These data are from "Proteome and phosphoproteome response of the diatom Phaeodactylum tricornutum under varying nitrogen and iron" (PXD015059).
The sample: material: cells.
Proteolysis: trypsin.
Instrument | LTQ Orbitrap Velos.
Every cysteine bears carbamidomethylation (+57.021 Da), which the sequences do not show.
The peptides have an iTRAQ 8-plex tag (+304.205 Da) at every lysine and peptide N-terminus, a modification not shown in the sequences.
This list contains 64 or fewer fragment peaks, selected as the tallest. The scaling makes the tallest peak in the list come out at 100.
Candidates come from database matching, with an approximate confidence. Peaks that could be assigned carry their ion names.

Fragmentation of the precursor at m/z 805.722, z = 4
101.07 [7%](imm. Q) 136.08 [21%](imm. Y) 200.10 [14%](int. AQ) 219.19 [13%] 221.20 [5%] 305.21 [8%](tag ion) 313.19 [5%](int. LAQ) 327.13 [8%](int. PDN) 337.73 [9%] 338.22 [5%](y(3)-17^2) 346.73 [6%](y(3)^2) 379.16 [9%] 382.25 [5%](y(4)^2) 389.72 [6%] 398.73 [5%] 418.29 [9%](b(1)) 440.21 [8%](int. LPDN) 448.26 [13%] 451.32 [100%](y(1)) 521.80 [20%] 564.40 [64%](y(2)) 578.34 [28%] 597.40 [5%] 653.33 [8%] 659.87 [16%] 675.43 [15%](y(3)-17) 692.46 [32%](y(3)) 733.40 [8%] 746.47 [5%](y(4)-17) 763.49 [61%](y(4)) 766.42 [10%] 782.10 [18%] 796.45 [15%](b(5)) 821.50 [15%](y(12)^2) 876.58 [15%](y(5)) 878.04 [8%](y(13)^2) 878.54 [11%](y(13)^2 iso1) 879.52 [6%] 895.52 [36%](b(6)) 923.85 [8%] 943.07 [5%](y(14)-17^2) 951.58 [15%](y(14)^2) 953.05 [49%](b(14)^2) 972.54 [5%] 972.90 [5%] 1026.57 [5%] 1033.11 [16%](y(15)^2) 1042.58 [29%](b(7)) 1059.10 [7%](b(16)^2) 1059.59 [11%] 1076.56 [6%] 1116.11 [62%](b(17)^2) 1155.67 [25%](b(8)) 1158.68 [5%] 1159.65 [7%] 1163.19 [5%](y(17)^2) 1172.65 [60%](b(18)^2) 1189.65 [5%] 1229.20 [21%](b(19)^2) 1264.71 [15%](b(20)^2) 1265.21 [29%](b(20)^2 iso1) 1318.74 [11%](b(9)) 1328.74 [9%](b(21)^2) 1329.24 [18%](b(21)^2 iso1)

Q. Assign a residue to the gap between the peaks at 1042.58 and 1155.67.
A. Subtraction gives 113.09, which matches the residue mass of leucine or isoleucine (L/I) (113.08).

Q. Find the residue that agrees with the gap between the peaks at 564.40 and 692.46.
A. Peak-to-peak difference 128.06; matches glutamine (Q), residue mass 128.06.

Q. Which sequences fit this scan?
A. LYGSAVFLYFLGRLPDNLLAQIK (confident)

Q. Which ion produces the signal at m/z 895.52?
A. m/z 895.52, ion b(6), the first 6 residues (LYGSAV), charge 1+.

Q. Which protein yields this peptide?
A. Uncharacterized protein (PTTT1_LOCUS38925, A0A8J9SSS8), residues 73 to 95.